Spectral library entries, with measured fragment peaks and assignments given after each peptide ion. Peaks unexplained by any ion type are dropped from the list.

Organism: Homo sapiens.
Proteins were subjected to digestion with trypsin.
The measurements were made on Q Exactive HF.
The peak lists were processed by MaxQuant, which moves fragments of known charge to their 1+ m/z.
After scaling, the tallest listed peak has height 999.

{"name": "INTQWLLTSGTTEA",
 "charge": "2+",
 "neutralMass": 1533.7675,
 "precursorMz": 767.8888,
 "moz": [159.092, 201.087, 211.107, 219.099, 228.098, 228.134, 246.108, 302.134, 311.172, 320.145, 326.144, 329.183, 344.157, 347.156, 413.259, 416.193, 428.230, 439.230, 457.244, 530.236, 615.323, 625.310, 626.297, 643.322, 648.287, 666.289, 738.399, 739.382, 756.407],
 "h": [166, 999, 118, 174, 274, 550, 150, 263, 165, 264, 167, 299, 289, 161, 114, 227, 230, 187, 164, 467, 139, 185, 387, 505, 121, 116, 205, 410, 356],
 "ion": ["immonium W", "y2-H2O", "b2-NH3", "y2", "int TSG-H2O", "b2", "int TSG", "y3-H2O", "b3-H2O", "y3", "int NTQ-H2O", "b3", "int NTQ", "int TSGT", "int WLL", "int TQW", "int QWL", "b4-H2O", "b4", "int NTQW", "a5", "b5-H2O", "b5-NH3", "b5", "y7-H2O", "y7", "b6-H2O", "b6-NH3", "b6"]}
Reliability: 99%

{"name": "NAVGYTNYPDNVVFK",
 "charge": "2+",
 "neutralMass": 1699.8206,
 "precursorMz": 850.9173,
 "moz": [147.113, 158.093, 171.112, 186.087, 193.097, 213.087, 216.098, 221.093, 267.144, 268.129, 285.157, 294.181, 304.128, 313.184, 322.141, 327.129, 342.177, 379.160, 393.249, 426.198, 492.316, 525.267, 606.361, 672.337, 703.304, 721.393, 801.414, 818.441, 981.499, 1196.583, 1416.662],
 "h": [242, 769, 78, 997, 141, 74, 175, 68, 127, 263, 503, 317, 195, 78, 67, 408, 114, 108, 214, 582, 109, 273, 175, 84, 74, 61, 90, 999, 242, 257, 153],
 "ion": ["y1", "a2", "int AV", "b2", "int GY-CO", "int PD", "int TN", "int GY", "b3-H2O", "b3-NH3", "b3", "y2", "int GYT-H2O", "int NVV", "int GYT", "int PDN", "b4", "int YTN", "y3", "int PDNV", "y4", "int PDNVV", "y5", "int PDNVVF", "b7-NH3", "y6", "y7-NH3", "y7", "y8", "y10", "y12"]}
Reliability: 99%

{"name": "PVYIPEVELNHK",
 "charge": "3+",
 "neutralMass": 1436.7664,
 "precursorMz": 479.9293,
 "moz": [147.113, 169.133, 197.129, 199.107, 201.123, 227.103, 229.120, 252.108, 284.171, 311.669, 360.192, 365.193, 381.189, 398.216, 445.282, 473.278, 483.256, 511.298, 570.327, 622.328, 640.339, 739.410, 965.498],
 "h": [128, 378, 759, 92, 100, 166, 88, 123, 181, 55, 999, 149, 95, 120, 288, 338, 46, 136, 51, 199, 160, 82, 93],
 "ion": ["y1", "a2", "b2", "int PE-CO", "int EV-CO", "int PE", "int EV", "int NH", "y2", "y5-H2O++", "b3", "int LNH", "y3-NH3", "y3", "a4", "b4", "y8++", "y4", "b5", "y5-H2O", "y5", "y6", "y8"]}
Reliability: 99%